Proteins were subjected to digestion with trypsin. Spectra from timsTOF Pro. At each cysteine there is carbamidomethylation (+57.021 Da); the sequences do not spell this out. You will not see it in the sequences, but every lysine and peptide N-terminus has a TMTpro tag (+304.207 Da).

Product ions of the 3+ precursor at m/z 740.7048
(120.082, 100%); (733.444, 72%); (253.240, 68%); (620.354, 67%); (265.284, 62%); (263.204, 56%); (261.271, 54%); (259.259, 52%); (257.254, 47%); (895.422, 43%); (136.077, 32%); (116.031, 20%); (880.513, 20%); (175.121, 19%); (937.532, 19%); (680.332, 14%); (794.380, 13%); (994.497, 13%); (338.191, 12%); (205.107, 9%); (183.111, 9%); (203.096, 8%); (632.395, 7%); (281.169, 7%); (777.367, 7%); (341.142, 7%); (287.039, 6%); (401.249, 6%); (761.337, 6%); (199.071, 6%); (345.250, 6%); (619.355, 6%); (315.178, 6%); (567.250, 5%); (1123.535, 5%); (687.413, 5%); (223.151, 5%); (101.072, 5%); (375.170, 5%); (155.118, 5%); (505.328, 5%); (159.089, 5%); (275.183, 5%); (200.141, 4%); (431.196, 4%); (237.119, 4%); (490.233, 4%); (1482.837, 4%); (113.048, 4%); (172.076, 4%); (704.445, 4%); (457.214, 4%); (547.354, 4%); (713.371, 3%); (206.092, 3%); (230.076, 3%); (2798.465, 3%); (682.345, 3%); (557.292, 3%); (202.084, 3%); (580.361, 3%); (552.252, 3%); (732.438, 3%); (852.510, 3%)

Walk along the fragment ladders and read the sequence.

The neutral mass is 2219.093 Da for the 3+ precursor at m/z 740.7048.

We read the y series from the C-terminus, starting from water plus a proton (19.018):
y1 175.121: +156.103 = R
y(n) 567.250: +392.129 = unidentified residues
y(n) 680.332: +113.082 = L/I
y(n) 794.380: +114.048 = N
y(n) 895.422: +101.042 = T
y(n) 994.497: +99.075 = V
y(n) 1123.535: +129.038 = E
Subtract the last y ion from the whole peptide (MH+): 1096.56 = unidentified residues

Take a proton (1.007) as the start and read the b series from the N-terminus:
b2 505.328: +504.321 = a gap that may be L/I + S, or T + V, after taking off the terminal +304.21 (this step gives no order)
b3 620.354: +115.026 = D
b4 733.444: +113.090 = L/I
b5 880.513: +147.069 = F
b6 937.532: +57.019 = G

Given the precursor mass, the b ion at 937.532 and the y ion at 1123.535 break bonds that are 160.04 apart: C(+57.02)

Result: (504.321 Da)DLFGCEVTNL(392.129 Da)R, incomplete where a mass is shown. L is written for L/I.

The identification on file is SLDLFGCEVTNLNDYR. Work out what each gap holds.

504.321 Da is (tmtpro)-SL, whose residues add up to 504.323.
392.129 Da is NDY, whose residues add up to 392.133.
Total: 2219.085 Da calculated, 2219.093 Da from the precursor.

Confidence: high
Annotation:
mz,ion
120.082,immonium F
136.077,immonium Y
175.121,y(1)
202.084,int(ND-CO)
230.076,int(ND)
505.328,b(2)
567.250,y(4)
620.354,b(3)
680.332,y(5)
733.444,b(4)
777.367,y(6)-NH3
794.380,y(6)
852.510,a(5)
880.513,b(5)
895.422,y(7)
937.532,b(6)
994.497,y(8)
1123.535,y(9)